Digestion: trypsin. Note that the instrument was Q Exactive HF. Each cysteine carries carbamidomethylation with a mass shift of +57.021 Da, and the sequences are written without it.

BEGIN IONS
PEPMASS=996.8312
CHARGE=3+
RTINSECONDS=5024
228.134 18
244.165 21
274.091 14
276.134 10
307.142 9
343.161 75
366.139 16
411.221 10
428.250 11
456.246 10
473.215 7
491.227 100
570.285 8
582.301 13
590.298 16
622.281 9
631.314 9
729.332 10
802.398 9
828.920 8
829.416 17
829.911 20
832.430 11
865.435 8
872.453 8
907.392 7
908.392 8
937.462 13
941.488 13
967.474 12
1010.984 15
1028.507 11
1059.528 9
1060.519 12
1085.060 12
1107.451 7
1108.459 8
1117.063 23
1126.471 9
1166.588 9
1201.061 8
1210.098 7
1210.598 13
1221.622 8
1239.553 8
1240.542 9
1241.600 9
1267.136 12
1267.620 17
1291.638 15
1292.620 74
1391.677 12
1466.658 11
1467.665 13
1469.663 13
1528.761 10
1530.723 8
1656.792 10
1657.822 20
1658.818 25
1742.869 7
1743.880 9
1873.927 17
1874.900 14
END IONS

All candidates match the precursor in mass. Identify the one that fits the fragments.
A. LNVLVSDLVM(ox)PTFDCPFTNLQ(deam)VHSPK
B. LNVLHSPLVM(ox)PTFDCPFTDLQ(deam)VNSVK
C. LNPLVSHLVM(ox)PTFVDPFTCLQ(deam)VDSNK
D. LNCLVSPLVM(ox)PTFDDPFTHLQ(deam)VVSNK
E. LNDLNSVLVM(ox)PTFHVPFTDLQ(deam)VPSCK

E - LNDLNSVLVM(ox)PTFHVPFTDLQ(deam)VPSCK. Matched b and y fragment ions: 2 for A, 1 for B, 1 for C, 1 for D and 19 for E.

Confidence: 0.95
Fragment assignments: 307.142 [y2]; 491.227 [y4]; 590.298 [y5]; 832.430 [y7]; 1292.620 [y11]; 1391.677 [y12]; 1528.761 [y13]; 1873.927 [y16]; 937.462 [y16++]; 1010.984 [y17++]; 1060.519 [y18++]; 1117.063 [y19++]; 1166.588 [y20++]; 1210.098 [y21++]; 1267.136 [y22++]; 228.134 [b2]; 343.161 [b3]; 456.246 [b4]; 570.285 [b5]; 473.215 [y4-H2O]; 1657.822 [y14-H2O]; 1658.818 [y14-NH3]; 829.416 [y14-H2O++]; 829.911 [y14-NH3++]; 1085.060 [y19-CH4SO++]; 428.250 [a4]; 582.301 [int(PTFHV)]; 1210.598 [y21++ isotope]